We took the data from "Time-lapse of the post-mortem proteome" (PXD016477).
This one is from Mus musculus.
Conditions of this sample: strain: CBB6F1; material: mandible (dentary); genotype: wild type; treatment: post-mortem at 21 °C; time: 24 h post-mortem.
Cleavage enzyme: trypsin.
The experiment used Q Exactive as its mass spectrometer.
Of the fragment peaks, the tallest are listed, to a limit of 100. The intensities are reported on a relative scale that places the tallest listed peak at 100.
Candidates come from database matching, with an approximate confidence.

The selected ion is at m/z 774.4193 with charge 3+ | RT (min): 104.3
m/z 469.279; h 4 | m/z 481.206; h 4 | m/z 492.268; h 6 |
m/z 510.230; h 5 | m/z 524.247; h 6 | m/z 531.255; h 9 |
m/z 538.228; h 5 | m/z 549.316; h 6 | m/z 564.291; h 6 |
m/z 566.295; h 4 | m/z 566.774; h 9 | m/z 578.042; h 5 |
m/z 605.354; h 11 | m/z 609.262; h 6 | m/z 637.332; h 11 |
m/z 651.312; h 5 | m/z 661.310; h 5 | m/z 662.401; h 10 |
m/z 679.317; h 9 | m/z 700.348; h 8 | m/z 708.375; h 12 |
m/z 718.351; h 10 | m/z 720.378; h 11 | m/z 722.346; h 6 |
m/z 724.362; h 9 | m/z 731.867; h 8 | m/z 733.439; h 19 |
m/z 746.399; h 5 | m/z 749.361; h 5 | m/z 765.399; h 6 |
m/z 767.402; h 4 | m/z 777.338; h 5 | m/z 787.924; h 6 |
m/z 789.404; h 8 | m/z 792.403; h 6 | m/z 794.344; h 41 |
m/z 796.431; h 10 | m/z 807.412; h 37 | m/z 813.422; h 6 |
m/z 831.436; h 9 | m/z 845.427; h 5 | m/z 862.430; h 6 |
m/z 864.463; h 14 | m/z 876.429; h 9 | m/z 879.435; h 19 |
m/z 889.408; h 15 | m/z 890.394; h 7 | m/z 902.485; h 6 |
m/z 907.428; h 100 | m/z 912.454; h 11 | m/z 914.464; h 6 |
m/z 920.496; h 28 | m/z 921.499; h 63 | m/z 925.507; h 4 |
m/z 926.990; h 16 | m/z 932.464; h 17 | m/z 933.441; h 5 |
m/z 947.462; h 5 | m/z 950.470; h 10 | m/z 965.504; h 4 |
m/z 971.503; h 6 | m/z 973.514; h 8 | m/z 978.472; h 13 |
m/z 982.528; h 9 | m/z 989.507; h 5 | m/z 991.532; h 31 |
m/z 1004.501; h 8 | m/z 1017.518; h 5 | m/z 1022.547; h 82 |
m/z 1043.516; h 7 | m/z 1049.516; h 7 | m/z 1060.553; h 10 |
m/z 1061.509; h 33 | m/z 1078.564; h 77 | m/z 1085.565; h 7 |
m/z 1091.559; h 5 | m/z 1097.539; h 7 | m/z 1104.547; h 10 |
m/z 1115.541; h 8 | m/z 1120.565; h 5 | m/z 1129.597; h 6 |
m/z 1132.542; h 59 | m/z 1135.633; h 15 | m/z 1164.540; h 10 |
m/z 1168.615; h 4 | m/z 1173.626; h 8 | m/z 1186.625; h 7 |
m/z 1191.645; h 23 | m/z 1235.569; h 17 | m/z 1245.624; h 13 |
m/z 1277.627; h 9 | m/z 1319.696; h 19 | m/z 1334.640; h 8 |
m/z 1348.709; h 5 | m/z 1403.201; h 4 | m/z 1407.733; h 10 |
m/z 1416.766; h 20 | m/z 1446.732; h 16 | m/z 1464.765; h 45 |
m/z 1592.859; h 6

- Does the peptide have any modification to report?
  None to report.

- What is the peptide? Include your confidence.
  AVANLPYKGGNTLTGMALNFIR
Posterior probability: 0.99

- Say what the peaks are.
  469.279 (b5+) | 549.316 (y4+) | 662.401 (y5+) | 733.439 (y6+) | 787.924 (y15-H2O++) | 921.499 (y8+) | 926.990 (y17++) | 1017.518 (b20++) | 1022.547 (y9+) | 1085.565 (b11+) | 1135.633 (y10+) | 1168.615 (b12-H2O+) | 1186.625 (b12+) | 1407.733 (y13+) | 1464.765 (y14+) | 1592.859 (y15+)

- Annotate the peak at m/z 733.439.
  m/z 733.439 = y6+; the last 6 residues (ALNFIR), charge 1+.

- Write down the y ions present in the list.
  y4, y5, y6, y8, y9, y10, y13, y14, y15 and y17.

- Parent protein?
  Collagen alpha-1(XII) chain (Col12a1, Q60847), residues 1265 to 1286.

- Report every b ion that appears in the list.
  b5, b11, b12 and b20.